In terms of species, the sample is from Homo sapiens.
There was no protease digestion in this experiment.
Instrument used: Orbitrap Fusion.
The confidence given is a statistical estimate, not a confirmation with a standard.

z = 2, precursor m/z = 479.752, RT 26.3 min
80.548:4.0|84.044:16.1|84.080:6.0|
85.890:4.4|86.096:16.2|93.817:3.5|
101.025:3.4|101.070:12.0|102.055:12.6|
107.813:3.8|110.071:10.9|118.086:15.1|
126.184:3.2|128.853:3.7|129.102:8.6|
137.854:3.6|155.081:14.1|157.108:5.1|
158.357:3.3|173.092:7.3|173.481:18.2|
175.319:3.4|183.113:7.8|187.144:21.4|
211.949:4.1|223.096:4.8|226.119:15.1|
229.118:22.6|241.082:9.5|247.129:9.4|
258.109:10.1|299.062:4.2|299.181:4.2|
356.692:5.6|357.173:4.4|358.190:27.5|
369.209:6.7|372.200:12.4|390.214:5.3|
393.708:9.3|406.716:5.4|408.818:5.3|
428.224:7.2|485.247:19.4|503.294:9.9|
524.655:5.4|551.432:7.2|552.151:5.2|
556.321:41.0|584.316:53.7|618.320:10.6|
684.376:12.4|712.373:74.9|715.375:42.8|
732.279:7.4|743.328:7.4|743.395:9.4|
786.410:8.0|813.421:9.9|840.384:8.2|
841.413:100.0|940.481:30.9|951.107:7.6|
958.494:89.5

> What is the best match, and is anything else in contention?
RAAEGVQEV
Posterior probability: 99%

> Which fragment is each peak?
841.413 -> b8, 958.494 -> precursor, 712.373 -> b7, 584.316 -> b6, 556.321 -> a6, 229.118 -> y2-H2O, 485.247 -> b5, 84.044 -> E-H2O immonium, 118.086 -> y1, 102.055 -> E immonium, 684.376 -> a7, 101.070 -> Q immonium, 258.109 -> int(AEG), 813.421 -> a8, 247.129 -> y2, 428.224 -> b4, 356.692 -> b7++, 357.173 -> y3-H2O, 299.181 -> b3

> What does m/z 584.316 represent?
m/z 584.316 is identified as b6, representing the first 6 residues (RAAEGV), charge 1+.

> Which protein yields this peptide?
Alpha-1-syntrophin (SNTA1, Q13424), residues 402 to 410.

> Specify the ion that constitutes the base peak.
At m/z 841.413: b8, corresponding to the first 8 residues (RAAEGVQE), charge 1+.

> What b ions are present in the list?
b3, b4, b5, b6, b7 and b8.